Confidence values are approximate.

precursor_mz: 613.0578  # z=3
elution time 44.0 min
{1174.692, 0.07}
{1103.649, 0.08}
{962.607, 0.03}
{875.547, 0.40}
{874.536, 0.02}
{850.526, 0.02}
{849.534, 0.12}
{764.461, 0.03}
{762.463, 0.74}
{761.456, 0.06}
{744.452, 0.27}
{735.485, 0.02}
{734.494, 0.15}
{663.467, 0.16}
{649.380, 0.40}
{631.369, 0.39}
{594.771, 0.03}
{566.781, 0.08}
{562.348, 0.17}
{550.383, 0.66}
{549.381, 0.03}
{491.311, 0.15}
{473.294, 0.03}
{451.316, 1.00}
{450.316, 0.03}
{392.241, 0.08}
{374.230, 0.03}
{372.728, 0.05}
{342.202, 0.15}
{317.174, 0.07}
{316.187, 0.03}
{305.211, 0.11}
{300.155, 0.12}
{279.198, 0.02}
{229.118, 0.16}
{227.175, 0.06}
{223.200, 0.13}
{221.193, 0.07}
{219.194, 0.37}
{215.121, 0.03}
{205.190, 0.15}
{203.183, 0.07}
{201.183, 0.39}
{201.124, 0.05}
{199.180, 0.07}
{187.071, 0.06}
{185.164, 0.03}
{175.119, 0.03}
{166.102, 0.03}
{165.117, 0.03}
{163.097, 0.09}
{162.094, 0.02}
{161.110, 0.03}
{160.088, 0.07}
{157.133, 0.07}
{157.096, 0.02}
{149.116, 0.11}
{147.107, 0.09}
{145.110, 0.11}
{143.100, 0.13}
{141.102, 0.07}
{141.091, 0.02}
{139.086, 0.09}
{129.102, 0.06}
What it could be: {"(itraq8)-SVASLILDALVK(itraq8)": 0.99}
Modifications: an iTRAQ 8-plex tag on the N-terminus and an iTRAQ 8-plex tag on K12; Formula: C70[13C]14H149N19[15N]2O23; Precursor error: -1.6 ppm; Explained intensity: 65%; Backbone bonds with an ion: 11 of 11; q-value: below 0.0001; Observed mass: 1836.152 Da
Matched peaks:
{1174.692, 0.07} = b(9)
{1103.649, 0.08} = b(8)
{962.607, 0.03} = y(6)
{875.547, 0.40} = b(6)
{874.536, 0.02} = unknown
{850.526, 0.02} = unknown
{849.534, 0.12} = y(5)
{764.461, 0.03} = unknown
{762.463, 0.74} = b(5)
{761.456, 0.06} = unknown
{744.452, 0.27} = b(5)-H2O
{735.485, 0.02} = unknown
{734.494, 0.15} = unknown
{663.467, 0.16} = y(3)
{649.380, 0.40} = b(4)
{631.369, 0.39} = b(4)-H2O
{594.771, 0.03} = unknown
{566.781, 0.08} = unknown
{562.348, 0.17} = b(3)
{550.383, 0.66} = y(2)
{549.381, 0.03} = unknown
{491.311, 0.15} = b(2)
{473.294, 0.03} = unknown
{451.316, 1.00} = y(1)
{450.316, 0.03} = unknown
{392.241, 0.08} = b(1)
{374.230, 0.03} = unknown
{372.728, 0.05} = unknown
{342.202, 0.15} = int. ILD
{317.174, 0.07} = unknown
{316.187, 0.03} = unknown
{305.211, 0.11} = intact tag
{300.155, 0.12} = int. LDA
{279.198, 0.02} = unknown
{229.118, 0.16} = int. LD
{227.175, 0.06} = int. LI
{223.200, 0.13} = unknown
{221.193, 0.07} = unknown
{219.194, 0.37} = unknown
{215.121, 0.03} = unknown
{205.190, 0.15} = unknown
{203.183, 0.07} = unknown
{201.183, 0.39} = unknown
{201.124, 0.05} = int. SL
{199.180, 0.07} = int. LI-CO
{187.071, 0.06} = int. DA
{185.164, 0.03} = unknown
{175.119, 0.03} = unknown
{166.102, 0.03} = unknown
{165.117, 0.03} = unknown
{163.097, 0.09} = unknown
{162.094, 0.02} = unknown
{161.110, 0.03} = unknown
{160.088, 0.07} = unknown
{157.133, 0.07} = unknown
{157.096, 0.02} = unknown
{149.116, 0.11} = unknown
{147.107, 0.09} = unknown
{145.110, 0.11} = unknown
{143.100, 0.13} = unknown
{141.102, 0.07} = unknown
{141.091, 0.02} = unknown
{139.086, 0.09} = unknown
{129.102, 0.06} = unknown

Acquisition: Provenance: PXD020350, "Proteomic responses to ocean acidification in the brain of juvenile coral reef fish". Source organism: Acanthochromis polyacanthus. The sample: material: whole brain; time: juvenile, 5 weeks old; extract: protein, tryptic peptides, SCX fractionated; mixed channels: control and elevated CO2 (short-term, long-term, inter-generational) for sensitive and tolerant parental phenotypes. Protease for the digest: trypsin. Spectra from Q Exactive HF.